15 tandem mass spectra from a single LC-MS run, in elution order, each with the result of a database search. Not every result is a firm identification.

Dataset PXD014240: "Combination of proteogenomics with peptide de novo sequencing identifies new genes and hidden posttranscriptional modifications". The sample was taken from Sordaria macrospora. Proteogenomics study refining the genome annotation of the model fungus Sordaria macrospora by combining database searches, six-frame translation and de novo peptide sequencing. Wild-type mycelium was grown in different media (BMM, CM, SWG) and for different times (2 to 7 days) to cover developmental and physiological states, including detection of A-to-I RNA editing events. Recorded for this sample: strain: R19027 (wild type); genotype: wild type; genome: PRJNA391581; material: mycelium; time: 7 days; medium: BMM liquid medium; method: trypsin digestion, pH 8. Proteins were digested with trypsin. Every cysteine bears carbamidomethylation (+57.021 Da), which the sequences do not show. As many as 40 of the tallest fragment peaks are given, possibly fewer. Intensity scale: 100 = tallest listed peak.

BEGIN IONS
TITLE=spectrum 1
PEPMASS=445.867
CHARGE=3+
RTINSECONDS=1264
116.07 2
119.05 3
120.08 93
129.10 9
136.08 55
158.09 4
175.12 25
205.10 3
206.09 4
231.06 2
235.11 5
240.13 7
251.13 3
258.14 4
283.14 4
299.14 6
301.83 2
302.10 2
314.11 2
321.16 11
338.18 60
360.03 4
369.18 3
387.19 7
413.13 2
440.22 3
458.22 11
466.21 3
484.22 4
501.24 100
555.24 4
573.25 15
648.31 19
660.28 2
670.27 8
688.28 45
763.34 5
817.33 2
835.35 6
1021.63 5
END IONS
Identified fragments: 501.24 [y3], 120.08 [imm. F], 338.18 [y2], 136.08 [imm. Y], 688.28 [b6], 175.12 [y1], 648.31 [y4], 573.25 [b5], 321.16 [y2-NH3], 458.22 [b4], 670.27 [b6-H2O], 240.13 [b2-H2O], 387.19 [b3], 835.35 [b7], 763.34 [y5], 484.22 [y3-NH3], 258.14 [b2], 555.24 [b5-H2O], 158.09 [y1-NH3], 440.22 [b4-H2O], 251.13 [y3++], 369.18 [b3-H2O], 660.28 [a6], 302.10 [internal-ADD], 231.06 [internal-DD], 817.33 [b7-H2O]
Best match: KEEADDFYYR
Confidence in the match: 99%
Next best: none
Protein's organism: Sordaria macrospora; Stretches of unproven order: K1-E2

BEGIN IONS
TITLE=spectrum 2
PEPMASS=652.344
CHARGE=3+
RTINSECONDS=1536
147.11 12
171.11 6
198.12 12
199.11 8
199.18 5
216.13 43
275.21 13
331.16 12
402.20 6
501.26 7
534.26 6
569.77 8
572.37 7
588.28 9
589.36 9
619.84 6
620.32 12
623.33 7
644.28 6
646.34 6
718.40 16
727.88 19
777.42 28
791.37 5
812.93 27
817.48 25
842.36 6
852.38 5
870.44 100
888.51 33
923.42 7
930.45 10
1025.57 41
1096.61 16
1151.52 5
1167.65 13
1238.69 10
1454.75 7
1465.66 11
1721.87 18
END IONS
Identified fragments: 275.21 [y2], 147.11 [y1], 572.37 [y5], 646.34 [precursor-H2O+++], 791.37 [b17++]
Best match: GADADGNADKGANLLPTVKK
Confidence in the match: 60%
Next best: other [40%]

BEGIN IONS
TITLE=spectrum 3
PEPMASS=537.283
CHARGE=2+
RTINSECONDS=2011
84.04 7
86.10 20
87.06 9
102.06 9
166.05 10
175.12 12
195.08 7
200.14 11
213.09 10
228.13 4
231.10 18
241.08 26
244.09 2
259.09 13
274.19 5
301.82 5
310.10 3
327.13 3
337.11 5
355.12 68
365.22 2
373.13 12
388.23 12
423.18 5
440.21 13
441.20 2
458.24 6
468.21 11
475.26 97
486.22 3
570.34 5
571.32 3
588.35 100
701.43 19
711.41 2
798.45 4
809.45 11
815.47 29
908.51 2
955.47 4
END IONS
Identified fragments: 588.35 [y5], 475.26 [y4], 355.12 [b3-H2O], 815.47 [y7], 241.08 [b2-H2O], 86.10 [imm. L/I], 701.43 [y6], 231.10 [a2], 259.09 [b2], 388.23 [y3], 373.13 [b3], 175.12 [y1], 468.21 [b4-H2O], 200.14 [internal-NL-CO], 102.06 [a1], 87.06 [imm. N], 84.04 [imm. E-H2O], 458.24 [y4-NH3], 570.34 [y5-H2O], 274.19 [y2], 228.13 [internal-NL], 798.45 [y7-NH3], 486.22 [b4], 571.32 [y5-NH3], 244.09 [internal-EN]
Best match: EENLLSNVR
Confidence in the match: 99%
Next best: none
Protein's organism: Sordaria macrospora; Stretches of unproven order: none

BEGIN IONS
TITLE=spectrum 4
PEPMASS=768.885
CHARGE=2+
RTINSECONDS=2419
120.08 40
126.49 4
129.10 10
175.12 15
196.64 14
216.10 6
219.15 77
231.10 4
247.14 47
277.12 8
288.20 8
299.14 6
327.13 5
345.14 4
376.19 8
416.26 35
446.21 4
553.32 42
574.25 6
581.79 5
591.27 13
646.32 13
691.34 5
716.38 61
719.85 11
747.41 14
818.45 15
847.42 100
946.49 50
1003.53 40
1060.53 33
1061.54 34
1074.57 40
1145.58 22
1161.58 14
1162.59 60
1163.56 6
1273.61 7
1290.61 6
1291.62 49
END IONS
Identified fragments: 847.42 [y7], 219.15 [a2], 716.38 [y6], 946.49 [y8], 247.14 [b2], 553.32 [y5], 120.08 [imm. F], 416.26 [y4], 1061.54 [y9 13C], 1060.53 [y9], 175.12 [y1], 1161.58 [y10], 591.27 [b5], 288.20 [y2], 277.12 [internal-FE], 376.19 [b3], 1273.61 [y11-NH3], 574.25 [b5-NH3], 216.10 [internal-TN], 1290.61 [y11], 327.13 [internal-ETN-H2O], 231.10 [internal-ET], 345.14 [internal-ETN], 446.21 [internal-TNVM]
Best match: VFETNVMYHGALR
Confidence in the match: 99%
Next best: none
Protein's organism: Sordaria macrospora; Stretches of unproven order: V1-F2, G10-A11
Likely interfering peptide: FSGTAAGQACTVVLR, charge 2, m/z 769.39; its peaks: 747.41 [y6], 818.45 [y7], 1003.53 [y9], 1074.57 [y10]

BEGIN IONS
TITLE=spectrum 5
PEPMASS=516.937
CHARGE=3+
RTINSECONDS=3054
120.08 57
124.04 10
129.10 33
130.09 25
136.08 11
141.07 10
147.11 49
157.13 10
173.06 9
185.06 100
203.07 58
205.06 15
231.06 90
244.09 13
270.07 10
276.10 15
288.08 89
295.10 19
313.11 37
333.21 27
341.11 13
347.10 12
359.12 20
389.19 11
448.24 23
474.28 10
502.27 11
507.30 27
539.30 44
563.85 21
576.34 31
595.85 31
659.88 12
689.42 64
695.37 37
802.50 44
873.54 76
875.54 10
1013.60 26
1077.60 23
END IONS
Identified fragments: 231.06 [b2], 288.08 [b3], 873.54 [y8], 689.42 [y6], 203.07 [a2], 147.11 [y1], 539.30 [y10++], 802.50 [y7], 129.10 [y1-H2O], 595.85 [y11++], 576.34 [y5], 507.30 [y10-CH4SO++], 333.21 [y3], 1013.60 [y10-CH4SO], 130.09 [y1-NH3], 1077.60 [y10], 448.24 [y4], 563.85 [y11-CH4SO++], 359.12 [b4], 205.06 [internal-GM[Oxidation]], 276.10 [internal-GM[Oxidation]A], 341.11 [b4-H2O], 244.09 [internal-DGA], 659.88 [y13++], 389.19 [internal-ALGM[Oxidation]], 270.07 [b3-H2O], 173.06 [internal-DG]
Best match: DDGALGM[Oxidation]ALLKDSVK
Confidence in the match: 99%
Next best: none
Protein's organism: Sordaria macrospora; Stretches of unproven order: G6-M7, S13-V14

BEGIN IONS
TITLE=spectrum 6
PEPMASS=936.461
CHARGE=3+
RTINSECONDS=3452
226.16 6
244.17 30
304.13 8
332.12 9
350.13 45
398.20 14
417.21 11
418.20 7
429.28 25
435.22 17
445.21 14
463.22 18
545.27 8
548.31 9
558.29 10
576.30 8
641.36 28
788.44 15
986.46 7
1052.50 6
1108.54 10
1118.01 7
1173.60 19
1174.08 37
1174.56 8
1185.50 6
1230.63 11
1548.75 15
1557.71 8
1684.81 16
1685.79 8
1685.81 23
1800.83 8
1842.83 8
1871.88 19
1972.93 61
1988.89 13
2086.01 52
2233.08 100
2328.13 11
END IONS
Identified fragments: 350.13 [b3], 244.17 [y2], 641.36 [y6], 429.28 [y4], 1685.81 [y15 13C], 463.22 [b4], 435.22 [a4], 1684.81 [y15], 788.44 [y7], 445.21 [b4-H2O], 398.20 [internal-PDGK], 2328.13 [y21-NH3], 558.29 [b5-H2O], 548.31 [a5], 332.12 [b3-H2O], 576.30 [b5], 986.46 [y18++], 226.16 [y2-H2O]
Best match: EGYILFITADHGNAEEMKFPDGKPK
Confidence in the match: 90%
Next best: none
Protein's organism: Sordaria macrospora; Stretches of unproven order: E1-Y3, F6-I7, T8-D10, H11-K18, P20-D21, G22-K23, P24-K25

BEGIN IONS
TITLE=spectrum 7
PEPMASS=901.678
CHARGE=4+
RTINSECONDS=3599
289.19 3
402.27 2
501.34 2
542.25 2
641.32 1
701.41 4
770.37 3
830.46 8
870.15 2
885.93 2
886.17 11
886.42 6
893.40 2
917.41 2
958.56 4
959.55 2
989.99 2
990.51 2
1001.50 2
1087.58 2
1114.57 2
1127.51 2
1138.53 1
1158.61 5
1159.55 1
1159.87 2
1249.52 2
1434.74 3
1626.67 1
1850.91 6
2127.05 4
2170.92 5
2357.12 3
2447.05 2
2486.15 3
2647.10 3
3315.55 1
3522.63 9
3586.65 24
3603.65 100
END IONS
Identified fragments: 3603.65 [precursor], 830.46 [y8], 1850.91 [y17], 1158.61 [y11], 958.56 [y9], 701.41 [y7], 770.37 [b8], 289.19 [y3], 1434.74 [y13], 1087.58 [y10], 989.99 [y18++], 402.27 [y4], 917.41 [b9], 501.34 [y5], 542.25 [b6], 641.32 [b7], 3315.55 [b30]
Best match: KPSGGDVEM[Oxidation]TTEETFKTDAEFEAEKEAEVLAAK
Confidence in the match: 90%
Next best: none
Protein's organism: Sordaria macrospora; Stretches of unproven order: K1-D6, T10-F15, T17-E20, F21-E22, A27-E28, A31-K33

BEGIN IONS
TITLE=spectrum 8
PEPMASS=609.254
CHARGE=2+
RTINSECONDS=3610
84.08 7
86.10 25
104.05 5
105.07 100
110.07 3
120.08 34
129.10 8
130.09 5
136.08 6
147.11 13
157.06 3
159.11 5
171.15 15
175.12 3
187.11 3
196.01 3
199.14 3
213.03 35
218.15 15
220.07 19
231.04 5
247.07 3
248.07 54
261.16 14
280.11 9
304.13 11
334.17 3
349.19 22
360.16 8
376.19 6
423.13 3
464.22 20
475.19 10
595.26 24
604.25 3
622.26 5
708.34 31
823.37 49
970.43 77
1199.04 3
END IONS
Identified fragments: 970.43 [y8], 248.07 [b2], 823.37 [y7], 120.08 [imm. F], 708.34 [y6], 86.10 [imm. L/I], 595.26 [y5], 349.19 [y3], 464.22 [y4], 220.07 [a2], 218.15 [y2], 147.11 [y1], 475.19 [internal-DLMD], 129.10 [y1-H2O], 360.16 [internal-DLM], 84.08 [imm. K-NH3], 376.19 [internal-FDL], 130.09 [y1-NH3], 104.05 [imm. M], 247.07 [internal-MD], 423.13 [internal-CFD]
Best match: SCFDLMDMAK
Confidence in the match: 99%
Next best: none
Protein's organism: Sordaria macrospora; Stretches of unproven order: S1-C2

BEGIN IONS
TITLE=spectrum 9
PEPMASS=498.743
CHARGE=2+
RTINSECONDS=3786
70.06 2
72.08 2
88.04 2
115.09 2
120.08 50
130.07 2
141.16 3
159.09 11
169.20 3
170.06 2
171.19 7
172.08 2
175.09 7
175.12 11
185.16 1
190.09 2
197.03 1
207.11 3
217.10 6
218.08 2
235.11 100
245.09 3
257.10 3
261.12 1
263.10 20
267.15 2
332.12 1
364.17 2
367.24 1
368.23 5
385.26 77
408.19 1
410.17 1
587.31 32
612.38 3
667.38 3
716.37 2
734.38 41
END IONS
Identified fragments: 235.11 [a2], 385.26 [y3], 120.08 [imm. F], 734.38 [y6], 587.31 [y5], 263.10 [b2], 175.12 [y1], 368.23 [y3-NH3], 245.09 [b2-H2O], 88.04 [a1], 70.06 [imm. P], 716.37 [y6-H2O], 367.24 [y3-H2O], 410.17 [b3]
Best match: DFFSDPLR
Confidence in the match: 98%
Next best: none
Protein's organism: Sordaria macrospora; Stretches of unproven order: D1-F2, S4-D5, P6-L7

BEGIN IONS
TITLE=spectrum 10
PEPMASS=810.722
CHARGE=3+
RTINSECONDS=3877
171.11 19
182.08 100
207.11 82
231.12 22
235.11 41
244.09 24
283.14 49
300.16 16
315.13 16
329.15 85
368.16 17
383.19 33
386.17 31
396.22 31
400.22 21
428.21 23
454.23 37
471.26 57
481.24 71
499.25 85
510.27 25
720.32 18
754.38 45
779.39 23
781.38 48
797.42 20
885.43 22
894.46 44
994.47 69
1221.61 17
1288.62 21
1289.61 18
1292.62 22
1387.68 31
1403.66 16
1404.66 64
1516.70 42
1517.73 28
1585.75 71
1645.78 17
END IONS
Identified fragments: 182.08 [y1], 499.25 [b6], 329.15 [y2], 481.24 [b6-H2O], 471.26 [a6], 283.14 [internal-PGQ], 781.38 [b9], 396.22 [internal-PGQI], 510.27 [internal-PGQIN], 244.09 [internal-GEG], 428.21 [b5], 400.22 [a5], 171.11 [b2], 300.16 [b3], 315.13 [internal-GEGA]
Best match: LGEGAAPGQINSSLKDTM[Oxidation]VESFY
Confidence in the match: 90%
Next best: none
Protein's organism: Sordaria macrospora; Stretches of unproven order: L1-G2, G4-A5, P7-Q9, I10-S21

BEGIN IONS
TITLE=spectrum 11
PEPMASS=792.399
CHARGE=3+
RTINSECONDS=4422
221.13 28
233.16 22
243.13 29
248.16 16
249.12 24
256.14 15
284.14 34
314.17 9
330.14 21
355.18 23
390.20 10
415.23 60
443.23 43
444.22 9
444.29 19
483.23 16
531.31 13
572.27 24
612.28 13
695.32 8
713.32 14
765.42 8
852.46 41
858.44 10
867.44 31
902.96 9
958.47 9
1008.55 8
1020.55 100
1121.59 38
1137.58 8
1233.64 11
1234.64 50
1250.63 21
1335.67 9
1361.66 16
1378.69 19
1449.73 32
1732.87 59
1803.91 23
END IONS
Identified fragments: 1020.55 [y10], 415.23 [a4], 1732.87 [y16], 443.23 [b4], 852.46 [y8], 1121.59 [y11], 284.14 [internal-PW], 1449.73 [y14], 243.13 [internal-IE], 572.27 [b5], 1803.91 [y17], 355.18 [internal-APW], 330.14 [b3], 1250.63 [y12], 1378.69 [y13], 1361.66 [y13-NH3], 483.23 [internal-PWAQ], 248.16 [y2], 256.14 [internal-PW-CO], 713.32 [internal-PWAQET], 531.31 [y5], 612.28 [internal-PWAQE], 390.20 [internal-FIE], 314.17 [internal-IEA], 958.47 [y18-NH3++]
Best match: [Gln->pyro-Glu]-QAFIEAPWAQETPAPSHSPVTK
Confidence in the match: 90%
Next best: none
Protein's organism: Sordaria macrospora; Stretches of unproven order: Q1-F3, P7-W8, P13-A14, P15-H17, S18-V20, T21-K22

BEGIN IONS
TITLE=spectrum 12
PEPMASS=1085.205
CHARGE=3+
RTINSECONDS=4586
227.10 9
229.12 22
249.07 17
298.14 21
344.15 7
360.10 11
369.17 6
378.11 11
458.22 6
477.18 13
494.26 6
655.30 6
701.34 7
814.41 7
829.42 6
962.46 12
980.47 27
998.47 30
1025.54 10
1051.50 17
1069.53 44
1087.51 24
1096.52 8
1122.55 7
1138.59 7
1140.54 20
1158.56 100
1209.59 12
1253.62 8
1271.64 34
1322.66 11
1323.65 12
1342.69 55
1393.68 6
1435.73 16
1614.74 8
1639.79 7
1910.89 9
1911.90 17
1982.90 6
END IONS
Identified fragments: 1158.56 [b12], 1342.69 [b14], 1069.53 [b11-H2O], 1271.64 [b13], 998.47 [b10-H2O], 1087.51 [b11], 229.12 [internal-VE], 298.14 [internal-APE], 1140.54 [b12-H2O], 249.07 [y2], 1911.90 [y19], 477.18 [y4], 1323.65 [b28-H2O++], 360.10 [y3-H2O], 378.11 [y3], 227.10 [internal-PE], 1253.62 [b13-H2O], 344.15 [internal-VED], 814.41 [b8], 1639.79 [b17], 369.17 [internal-APEA], 494.26 [internal-PEAPV], 458.22 [b4]
Best match: EAEKPASTTTAAIAPEAPVSANGESGLLIVEDD
Confidence in the match: 90%
Next best: none
Protein's organism: Sordaria macrospora; Stretches of unproven order: E1-K4, P5-T8, T9-A11, P15-A17, P18-I29

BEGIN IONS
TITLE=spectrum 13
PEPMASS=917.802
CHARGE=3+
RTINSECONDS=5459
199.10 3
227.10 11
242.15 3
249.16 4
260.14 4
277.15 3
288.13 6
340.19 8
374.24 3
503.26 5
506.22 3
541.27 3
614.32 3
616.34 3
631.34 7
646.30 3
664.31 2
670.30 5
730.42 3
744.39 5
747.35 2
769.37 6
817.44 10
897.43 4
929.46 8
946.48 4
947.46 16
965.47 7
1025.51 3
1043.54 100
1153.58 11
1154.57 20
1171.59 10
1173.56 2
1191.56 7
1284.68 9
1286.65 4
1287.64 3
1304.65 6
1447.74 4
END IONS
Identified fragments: 1043.54 [y9], 1154.57 [y10-NH3], 947.46 [b9-H2O], 227.10 [internal-PE], 1153.58 [y10-H2O], 817.44 [y7], 1171.59 [y10], 1284.68 [y11], 929.46 [y8-NH3], 340.19 [internal-LPE], 631.34 [y5], 965.47 [b9], 1191.56 [b11], 1304.65 [b12], 288.13 [b2], 670.30 [internal-PESVQE], 744.39 [internal-PELYIQ], 260.14 [a2], 249.16 [internal-LY-CO], 946.48 [y8], 1447.74 [y12], 1286.65 [b12-H2O], 616.34 [internal-PELYI], 242.15 [internal-IQ], 277.15 [internal-LY], 646.30 [b6-H2O], 614.32 [y5-NH3], 374.24 [y3], 1173.56 [b11-H2O], 747.35 [b7-H2O], 664.31 [b6]
Best match: TWAGTFTSLPELYIQPESVQEVQK
Confidence in the match: 99%
Next best: none
Protein's organism: Sordaria macrospora; Stretches of unproven order: T1-W2, A3-F6, T7-L9, P10-E11, S18-V19, Q20-E21, V22-K24

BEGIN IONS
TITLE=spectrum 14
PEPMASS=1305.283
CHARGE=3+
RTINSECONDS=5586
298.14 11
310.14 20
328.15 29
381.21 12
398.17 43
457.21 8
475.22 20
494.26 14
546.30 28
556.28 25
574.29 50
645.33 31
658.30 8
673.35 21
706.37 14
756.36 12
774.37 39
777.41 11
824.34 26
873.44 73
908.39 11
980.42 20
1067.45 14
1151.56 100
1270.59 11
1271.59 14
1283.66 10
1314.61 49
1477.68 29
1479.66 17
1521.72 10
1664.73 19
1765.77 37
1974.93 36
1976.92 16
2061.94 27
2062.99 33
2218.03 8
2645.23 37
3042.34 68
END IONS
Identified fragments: 1151.56 [y9], 873.44 [b8], 574.29 [b5], 1314.61 [y10], 398.17 [internal-FSY], 1974.93 [y15], 1477.68 [y11], 328.15 [internal-PET], 2061.94 [y16], 556.28 [b5-H2O], 673.35 [b6], 310.14 [internal-PET-H2O], 475.22 [internal-PETF], 1479.66 [b14-NH3], 1271.59 [b12 13C], 494.26 [y4], 298.14 [internal-AEP], 1270.59 [b12], 658.30 [internal-PHEFF], 2218.03 [y18]
Best match: VPETFVAEPGQDPEAEGVSPITWYYPHEFFSYPK
Confidence in the match: 90%
Next best: none
Protein's organism: Sordaria macrospora; Stretches of unproven order: V1-F5, A7-E8, P9-D12, P13-E16, G17-V18, P20-W23, P26-F30, S31-K34

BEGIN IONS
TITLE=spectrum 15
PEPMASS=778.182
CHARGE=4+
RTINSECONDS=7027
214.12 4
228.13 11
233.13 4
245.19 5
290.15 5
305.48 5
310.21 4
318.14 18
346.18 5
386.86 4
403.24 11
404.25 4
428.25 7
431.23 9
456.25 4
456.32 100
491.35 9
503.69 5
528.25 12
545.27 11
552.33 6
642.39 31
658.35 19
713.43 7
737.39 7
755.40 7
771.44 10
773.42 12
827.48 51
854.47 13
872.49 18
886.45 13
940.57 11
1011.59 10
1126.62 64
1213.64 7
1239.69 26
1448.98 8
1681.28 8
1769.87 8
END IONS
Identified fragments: 456.32 [y4], 1126.62 [y10], 827.48 [y7], 642.39 [y5], 1239.69 [y11], 658.35 [internal-PFTVVN], 318.14 [internal-PGY], 872.49 [b8], 854.47 [b8-H2O], 773.42 [b7], 545.27 [internal-PGYIN], 940.57 [y8], 228.13 [internal-IN], 1011.59 [y9], 431.23 [internal-PGYI], 713.43 [y6], 1213.64 [b12], 755.40 [b7-H2O], 428.25 [b4], 346.18 [internal-PFT], 214.12 [internal-VN], 310.21 [internal-PLV]
Best match: EGKLPFTVVNGAPGYINLLDALNAWPLVK
Confidence in the match: 90%
Next best: none
Protein's organism: Sordaria macrospora; Stretches of unproven order: E1-L4, P5-T7, V9-A12, P13-L18, P26-K29